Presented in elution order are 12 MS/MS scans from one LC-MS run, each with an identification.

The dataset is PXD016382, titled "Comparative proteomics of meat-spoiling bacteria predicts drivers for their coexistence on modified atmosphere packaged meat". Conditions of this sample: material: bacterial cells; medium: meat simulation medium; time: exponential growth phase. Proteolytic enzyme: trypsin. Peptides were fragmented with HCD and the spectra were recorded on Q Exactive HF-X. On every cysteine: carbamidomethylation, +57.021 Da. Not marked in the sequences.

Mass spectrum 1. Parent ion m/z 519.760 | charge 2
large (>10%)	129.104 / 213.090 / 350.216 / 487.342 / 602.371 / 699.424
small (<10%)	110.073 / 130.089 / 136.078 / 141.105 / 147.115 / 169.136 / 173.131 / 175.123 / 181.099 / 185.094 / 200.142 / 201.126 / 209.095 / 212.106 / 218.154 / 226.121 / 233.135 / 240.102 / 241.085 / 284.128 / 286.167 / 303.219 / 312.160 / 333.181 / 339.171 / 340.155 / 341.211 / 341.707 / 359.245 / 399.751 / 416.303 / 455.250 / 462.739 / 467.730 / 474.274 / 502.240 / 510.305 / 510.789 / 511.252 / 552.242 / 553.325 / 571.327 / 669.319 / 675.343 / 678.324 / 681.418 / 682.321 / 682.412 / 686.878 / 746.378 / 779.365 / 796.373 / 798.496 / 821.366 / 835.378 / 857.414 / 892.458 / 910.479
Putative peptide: NKNYWDAK
Estimated confidence: very likely
Modifications: none; Matched intensity: 14%; Bonds covered: 6 of 7; Neutral mass: 1037.505 Da
Annotation:
129.104,y1-18
130.089,y1-17
136.078,imm(Y)
147.115,y1
200.142,y2-18
201.126,y2-17
218.154,y2
226.121,b2-17
333.181,y3
462.739,y7^2
502.240,b4-18
511.252,precursor-17^2
682.321,y5
796.373,y6
821.366,b6

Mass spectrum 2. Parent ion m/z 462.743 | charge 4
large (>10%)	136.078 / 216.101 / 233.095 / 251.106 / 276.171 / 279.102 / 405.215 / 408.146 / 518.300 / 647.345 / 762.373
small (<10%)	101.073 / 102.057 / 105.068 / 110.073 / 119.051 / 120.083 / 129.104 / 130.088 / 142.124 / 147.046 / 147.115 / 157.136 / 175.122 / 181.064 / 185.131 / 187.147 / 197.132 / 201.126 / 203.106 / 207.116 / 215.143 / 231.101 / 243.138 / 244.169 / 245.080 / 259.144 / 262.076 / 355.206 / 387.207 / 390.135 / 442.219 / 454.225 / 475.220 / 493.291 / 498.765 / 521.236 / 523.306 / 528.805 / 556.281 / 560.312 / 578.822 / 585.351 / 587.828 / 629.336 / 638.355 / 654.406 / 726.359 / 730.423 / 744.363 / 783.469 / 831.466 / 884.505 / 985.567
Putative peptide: KHEQTLDLADHDQAVK
Estimated confidence: very likely
Modifications: none; Matched intensity: 6%; Bonds covered: 5 of 15; From protein: Acetate kinase (ackA, A0A1D2LLN0); Neutral mass: 1846.943 Da
Annotation:
101.073,imm(Q)
102.057,imm(E)
110.073,imm(H)
129.104,y1-18
130.088,y1-17
147.115,y1
442.219,y8^2
498.765,y9^2
556.281,y10^2
560.312,y5

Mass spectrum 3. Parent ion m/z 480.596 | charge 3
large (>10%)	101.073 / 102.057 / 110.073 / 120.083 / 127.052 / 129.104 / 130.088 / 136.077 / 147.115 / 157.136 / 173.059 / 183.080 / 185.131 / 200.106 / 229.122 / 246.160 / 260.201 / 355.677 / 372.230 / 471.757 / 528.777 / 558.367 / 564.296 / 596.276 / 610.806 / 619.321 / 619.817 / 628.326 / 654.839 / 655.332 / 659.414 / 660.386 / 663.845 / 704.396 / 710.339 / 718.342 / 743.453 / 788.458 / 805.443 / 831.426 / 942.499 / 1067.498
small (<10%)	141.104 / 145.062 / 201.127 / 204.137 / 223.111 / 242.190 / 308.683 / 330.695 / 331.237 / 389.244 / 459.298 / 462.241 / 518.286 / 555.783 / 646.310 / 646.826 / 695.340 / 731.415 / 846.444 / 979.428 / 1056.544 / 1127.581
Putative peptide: IAQANHTSVEELK
Estimated confidence: near certain
Modifications: none; Matched intensity: 68%; Bonds covered: 11 of 12; From protein: Endopeptidase p60 (CNY62_03815, A0A1D2L2U8); Neutral mass: 1438.766 Da
Annotation:
101.073,imm(Q)
102.057,imm(E)
110.073,imm(H)
129.104,y1-18
130.088,y1-17
147.115,y1
157.136,a2
185.131,b2
200.106,internal AQ
201.127,internal VE-28
229.122,internal VE
242.190,y2-18
260.201,y2
389.244,y3
471.757,y8^2
518.286,y4
528.777,y9^2
555.783,y10-17^2
564.296,y10^2
619.321,y11-18^2
619.817,y11-17^2
628.326,y11^2
654.839,y12-18^2
655.332,y12-17^2
663.845,y12^2
704.396,y6
805.443,y7
942.499,y8
1056.544,y9
1127.581,y10

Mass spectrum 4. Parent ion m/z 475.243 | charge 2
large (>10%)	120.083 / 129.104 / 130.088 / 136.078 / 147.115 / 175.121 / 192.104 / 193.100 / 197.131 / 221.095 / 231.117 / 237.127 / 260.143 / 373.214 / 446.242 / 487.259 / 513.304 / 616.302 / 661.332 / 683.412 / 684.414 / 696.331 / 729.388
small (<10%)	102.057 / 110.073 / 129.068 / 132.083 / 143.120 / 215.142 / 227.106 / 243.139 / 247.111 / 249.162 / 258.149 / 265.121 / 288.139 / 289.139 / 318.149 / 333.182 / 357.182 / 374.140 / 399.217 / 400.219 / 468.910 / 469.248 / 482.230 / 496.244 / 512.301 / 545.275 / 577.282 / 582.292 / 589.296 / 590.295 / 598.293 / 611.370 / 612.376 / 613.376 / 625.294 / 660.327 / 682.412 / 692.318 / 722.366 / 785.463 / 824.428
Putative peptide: GYLENPEK
Estimated confidence: near certain
Modifications: none; Matched intensity: 53%; Bonds covered: 5 of 7; From protein: D-alanine--D-alanyl carrier protein ligase (dltA, A0A1D2LZF9); Neutral mass: 948.471 Da
Annotation:
102.057,imm(E)
129.104,y1-18
130.088,y1-17
136.078,imm(Y)
147.115,y1
193.100,a2
215.142,internal LE-28
221.095,b2
227.106,internal PE
243.139,internal LE
258.149,y2-18
357.182,internal LEN
373.214,y3
469.248,y4-18
487.259,y4
598.293,y5-18
616.302,y5
729.388,y6

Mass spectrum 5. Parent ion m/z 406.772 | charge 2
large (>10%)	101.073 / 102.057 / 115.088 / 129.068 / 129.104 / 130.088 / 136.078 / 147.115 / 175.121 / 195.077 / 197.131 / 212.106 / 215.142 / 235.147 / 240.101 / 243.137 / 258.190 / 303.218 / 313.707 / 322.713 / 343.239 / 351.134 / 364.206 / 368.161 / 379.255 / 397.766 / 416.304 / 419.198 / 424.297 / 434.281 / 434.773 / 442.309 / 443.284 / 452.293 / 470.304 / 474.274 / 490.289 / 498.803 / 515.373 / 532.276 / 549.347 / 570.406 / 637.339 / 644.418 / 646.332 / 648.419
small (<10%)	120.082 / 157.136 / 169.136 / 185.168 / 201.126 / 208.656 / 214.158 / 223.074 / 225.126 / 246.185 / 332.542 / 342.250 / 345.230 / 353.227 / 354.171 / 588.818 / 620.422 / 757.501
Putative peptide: ELKVPVK
Estimated confidence: near certain
Modifications: none; Matched intensity: 34%; Bonds covered: 6 of 6; From protein: Signal recognition particle receptor FtsY (ftsY, A0A1D2KXM9); Neutral mass: 811.529 Da
Annotation:
102.057,a1
129.104,y1-18
130.088,y1-17
147.115,y1
215.142,a2
225.126,b2-18
243.137,b2
246.185,y2
342.250,y6^2
343.239,y3
353.227,b3-18
397.766,precursor-18^2
424.297,y4-18
442.309,y4
452.293,b4-18
470.304,b4
549.347,b5-18
570.406,y5
648.419,b6-18

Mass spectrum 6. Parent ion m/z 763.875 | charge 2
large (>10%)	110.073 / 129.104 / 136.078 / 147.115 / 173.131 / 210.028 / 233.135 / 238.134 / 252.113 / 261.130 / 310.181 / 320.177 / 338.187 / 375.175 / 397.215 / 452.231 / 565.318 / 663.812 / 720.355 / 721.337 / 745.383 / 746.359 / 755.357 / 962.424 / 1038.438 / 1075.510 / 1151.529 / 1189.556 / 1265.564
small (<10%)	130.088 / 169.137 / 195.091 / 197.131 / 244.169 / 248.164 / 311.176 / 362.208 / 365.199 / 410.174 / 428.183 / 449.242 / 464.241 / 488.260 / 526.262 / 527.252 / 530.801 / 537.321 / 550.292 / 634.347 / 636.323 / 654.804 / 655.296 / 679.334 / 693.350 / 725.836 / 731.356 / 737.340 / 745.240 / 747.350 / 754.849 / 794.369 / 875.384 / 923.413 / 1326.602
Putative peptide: SIHNISEGYESYK
Estimated confidence: near certain
Modifications: none; Matched intensity: 55%; Bonds covered: 10 of 12; Neutral mass: 1525.735 Da
Annotation:
110.073,imm(H)
129.104,y1-18
130.088,y1-17
136.078,imm(Y)
147.115,y1
173.131,a2
252.113,internal HN
310.181,y2
320.177,b3-18
338.187,b3
365.199,internal IHN
397.215,y3
452.231,b4
526.262,y4
537.321,a5
565.318,b5
654.804,y11-18^2
655.296,y11-17^2
663.812,y11^2
720.355,y12^2
755.357,precursor-17^2
875.384,y7
962.424,y8
1075.510,y9
1189.556,y10

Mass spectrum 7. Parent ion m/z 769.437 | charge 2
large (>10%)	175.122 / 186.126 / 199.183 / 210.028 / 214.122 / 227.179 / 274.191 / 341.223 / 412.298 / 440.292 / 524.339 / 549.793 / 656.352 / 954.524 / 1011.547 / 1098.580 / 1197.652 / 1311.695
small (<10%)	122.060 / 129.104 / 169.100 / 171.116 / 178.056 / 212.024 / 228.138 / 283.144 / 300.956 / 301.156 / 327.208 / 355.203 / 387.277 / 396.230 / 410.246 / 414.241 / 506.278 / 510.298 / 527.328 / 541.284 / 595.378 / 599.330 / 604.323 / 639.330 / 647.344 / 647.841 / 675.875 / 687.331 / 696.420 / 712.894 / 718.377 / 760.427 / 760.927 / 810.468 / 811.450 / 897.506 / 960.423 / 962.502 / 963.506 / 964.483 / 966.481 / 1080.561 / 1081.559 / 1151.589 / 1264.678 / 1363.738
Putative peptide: IINVSGGSNTAHIVR
Estimated confidence: near certain
Modifications: none; Matched intensity: 83%; Bonds covered: 14 of 14; From protein: Hydrolase (BTBSAS_300013, A0A1D2KFI1); Neutral mass: 1536.859 Da
Annotation:
175.122,y1
186.126,internal NV-28
199.183,a2
214.122,internal NV
227.179,b2
228.138,internal IN
274.191,y2
283.144,internal NVS-18
301.156,internal NVS
327.208,internal INV
341.223,b3
387.277,y3
412.298,a4
414.241,internal INVS
440.292,b4
506.278,y10^2
510.298,b5-17
524.339,y4
527.328,b5
541.284,y11-17^2
549.793,y11^2
595.378,y5
599.330,y12^2
647.344,y13-18^2
647.841,y13-17^2
656.352,y13^2
696.420,y6
712.894,y14^2
760.427,precursor-18^2
760.927,precursor-17^2
810.468,y7
897.506,y8
954.524,y9
1011.547,y10
1080.561,y11-18
1081.559,y11-17
1098.580,y11
1151.589,b12
1197.652,y12
1264.678,b13
1311.695,y13

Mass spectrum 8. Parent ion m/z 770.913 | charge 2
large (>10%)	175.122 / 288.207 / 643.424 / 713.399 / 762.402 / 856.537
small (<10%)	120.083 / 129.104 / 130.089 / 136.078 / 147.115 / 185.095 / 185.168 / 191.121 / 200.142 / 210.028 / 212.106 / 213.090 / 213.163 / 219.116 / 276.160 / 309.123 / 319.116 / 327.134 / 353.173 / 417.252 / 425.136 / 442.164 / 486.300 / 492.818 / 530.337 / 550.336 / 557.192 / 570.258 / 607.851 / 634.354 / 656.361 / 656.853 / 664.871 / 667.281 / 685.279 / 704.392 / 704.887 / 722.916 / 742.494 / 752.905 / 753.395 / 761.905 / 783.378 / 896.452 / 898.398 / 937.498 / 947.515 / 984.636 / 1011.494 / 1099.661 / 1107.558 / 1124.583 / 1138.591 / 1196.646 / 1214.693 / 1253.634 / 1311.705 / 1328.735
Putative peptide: DPNDDKNVIIEIR
Estimated confidence: near certain
Modifications: none; Matched intensity: 86%; Bonds covered: 12 of 12; From protein: Peptide chain release factor 1 (prfA, A0A1D2KDG6); Neutral mass: 1539.811 Da
Annotation:
175.122,y1
185.095,a2
185.168,internal VI-28
212.106,internal PN
213.090,b2
213.163,internal VI
288.207,y2
309.123,b3-18
327.134,b3
417.252,y3
425.136,b4-17
442.164,b4
492.818,y8^2
530.337,y4
550.336,y9^2
557.192,b5
570.258,internal PNDDK
607.851,y10^2
643.424,y5
656.361,y11-17^2
664.871,y11^2
667.281,b6-18
704.392,y12-18^2
704.887,y12-17^2
713.399,y12^2
742.494,y6
761.905,precursor-18^2
762.402,precursor-17^2
856.537,y7
898.398,b8
984.636,y8
1011.494,b9
1099.661,y9
1107.558,b10-17
1124.583,b10
1214.693,y10
1311.705,y11-17
1328.735,y11

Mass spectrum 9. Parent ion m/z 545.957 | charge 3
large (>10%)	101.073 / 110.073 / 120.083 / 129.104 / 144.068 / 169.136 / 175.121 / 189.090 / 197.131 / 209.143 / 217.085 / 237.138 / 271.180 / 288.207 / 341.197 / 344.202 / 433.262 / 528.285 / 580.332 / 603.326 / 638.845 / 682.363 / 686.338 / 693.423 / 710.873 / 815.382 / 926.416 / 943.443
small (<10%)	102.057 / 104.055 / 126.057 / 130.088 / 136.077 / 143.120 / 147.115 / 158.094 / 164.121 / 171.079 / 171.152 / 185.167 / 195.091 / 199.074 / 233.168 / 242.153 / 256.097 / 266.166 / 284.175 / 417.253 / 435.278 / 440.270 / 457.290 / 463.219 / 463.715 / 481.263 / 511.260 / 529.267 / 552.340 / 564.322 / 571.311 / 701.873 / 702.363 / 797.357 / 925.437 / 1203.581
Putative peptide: HVPVFIQEDMVGHK
Estimated confidence: near certain
Modifications: none; Matched intensity: 54%; Bonds covered: 11 of 13; From protein: Small ribosomal subunit protein uS19 (rpsS, A0A1D2LH67); Neutral mass: 1634.849 Da
Annotation:
101.073,imm(Q)
102.057,imm(E)
104.055,imm(M)
110.073,imm(H)
120.083,imm(F)
129.104,y1-18
130.088,y1-17
147.115,y1
169.136,internal VP-28
195.091,internal GH
197.131,internal VP
209.143,a2
237.138,b2
242.153,internal IQ
266.166,y2-18
284.175,y2
341.197,y3
344.202,internal PVF
433.262,b4
440.270,y4
457.290,internal PVFI
463.219,y8-18^2
463.715,y8-17^2
552.340,a5
571.311,y5
580.332,b5
686.338,y6
693.423,b6
815.382,y7
925.437,y8-18
926.416,y8-17
943.443,y8

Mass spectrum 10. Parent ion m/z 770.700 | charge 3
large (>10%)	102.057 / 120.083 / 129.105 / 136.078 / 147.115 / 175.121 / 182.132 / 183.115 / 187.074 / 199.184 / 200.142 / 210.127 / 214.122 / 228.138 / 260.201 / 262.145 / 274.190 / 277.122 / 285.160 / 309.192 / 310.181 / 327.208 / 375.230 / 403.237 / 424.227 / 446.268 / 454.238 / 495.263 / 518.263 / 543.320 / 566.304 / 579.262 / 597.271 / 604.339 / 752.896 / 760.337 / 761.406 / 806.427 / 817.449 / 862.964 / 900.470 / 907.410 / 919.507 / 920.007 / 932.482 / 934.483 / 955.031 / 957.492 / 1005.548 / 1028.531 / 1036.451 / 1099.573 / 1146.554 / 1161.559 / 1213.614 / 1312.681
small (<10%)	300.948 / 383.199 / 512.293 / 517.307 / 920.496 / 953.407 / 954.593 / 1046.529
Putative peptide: GHSESVYFEIDNDNVSAADIK
Estimated confidence: near certain
Modifications: none; Matched intensity: 23%; Bonds covered: 14 of 20; From protein: Aspartate-semialdehyde dehydrogenase (asd, A0A1D2LWF2); Neutral mass: 2309.078 Da
Annotation:
102.057,imm(E)
120.083,imm(F)
129.105,y1-18
136.078,imm(Y)
147.115,y1
260.201,y2
375.230,y3
446.268,y4
517.307,y5
579.262,b6-18
597.271,b6
604.339,y6
760.337,b7
817.449,y8
907.410,b8
932.482,y9
1036.451,b9
1046.529,y10
1161.559,y11
Probably mixed in: QVVNAAGPWVDEVR, charge 2, m/z 770.41; its peaks: y1 175.121, b2 228.138, y2 274.190, b3 327.208, y3 403.237, b5 512.293, y4 518.263, y7 900.470, y8 957.492, y9 1028.531, y10 1099.573, y11 1213.614, y12 1312.681

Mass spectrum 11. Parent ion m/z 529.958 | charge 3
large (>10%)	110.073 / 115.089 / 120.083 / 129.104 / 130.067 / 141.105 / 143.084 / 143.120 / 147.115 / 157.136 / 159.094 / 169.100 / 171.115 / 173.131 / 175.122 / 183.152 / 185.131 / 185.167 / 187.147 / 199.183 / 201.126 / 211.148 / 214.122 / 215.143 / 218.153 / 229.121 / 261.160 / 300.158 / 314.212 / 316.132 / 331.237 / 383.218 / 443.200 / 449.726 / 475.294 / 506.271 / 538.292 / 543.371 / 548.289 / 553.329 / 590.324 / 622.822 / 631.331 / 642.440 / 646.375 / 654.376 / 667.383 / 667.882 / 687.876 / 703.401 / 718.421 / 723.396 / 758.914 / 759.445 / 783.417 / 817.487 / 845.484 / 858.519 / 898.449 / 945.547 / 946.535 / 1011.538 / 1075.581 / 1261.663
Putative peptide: AAALWEEVKDTLNK
Estimated confidence: near certain
Modifications: none; Matched intensity: 57%; Bonds covered: 12 of 13; From protein: Phosphate ABC transporter (ATP-binding protein) (pstB, A0A1D2KWM7); Neutral mass: 1586.852 Da
Annotation:
115.089,a2
129.104,y1-18
143.084,b2
147.115,y1
157.136,internal AL-28
159.094,imm(W)
185.131,internal AL
187.147,internal TL-28
201.126,internal EV-28
214.122,b3
215.143,internal TL
229.121,internal EV
261.160,y2
316.132,internal WE
475.294,y4
538.292,y9^2
548.289,b10-18^2
590.324,y5
622.822,y10-17^2
631.331,y10^2
687.876,y11^2
718.421,y6
723.396,y12^2
758.914,y13^2
817.487,y7
946.535,y8
1075.581,y9
1261.663,y10

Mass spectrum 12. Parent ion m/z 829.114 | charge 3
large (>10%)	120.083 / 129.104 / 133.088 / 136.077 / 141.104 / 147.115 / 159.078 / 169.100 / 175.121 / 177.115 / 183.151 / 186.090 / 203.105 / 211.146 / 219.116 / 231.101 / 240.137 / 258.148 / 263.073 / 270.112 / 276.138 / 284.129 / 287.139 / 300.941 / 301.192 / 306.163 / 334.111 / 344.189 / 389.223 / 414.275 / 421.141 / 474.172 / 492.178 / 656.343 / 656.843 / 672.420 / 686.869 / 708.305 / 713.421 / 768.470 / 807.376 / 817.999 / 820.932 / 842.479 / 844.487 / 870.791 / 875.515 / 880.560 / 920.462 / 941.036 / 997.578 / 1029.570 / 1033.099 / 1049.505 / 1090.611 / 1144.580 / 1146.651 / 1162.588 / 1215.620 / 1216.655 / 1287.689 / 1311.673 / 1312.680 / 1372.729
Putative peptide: SAM[+15.9949]DAIMDVGRPAQIQLAVLVDR
Estimated confidence: very likely
Modifications: oxidation on M3; Matched intensity: 29%; Bonds covered: 12 of 22; From protein: Bifunctional protein PyrR (pyrR, A0A1D2KVV7); Neutral mass: 2484.320 Da
Annotation:
159.078,b2
175.121,y1
301.192,y5^2
334.111,internal AM[+15.9949]D
389.223,y3
421.141,b4
474.172,b5-18
492.178,b5
672.420,y6
768.470,y14^2
817.999,y15^2
875.515,y16^2
941.036,y17^2
997.578,y18^2
1033.099,y19^2
1090.611,y20^2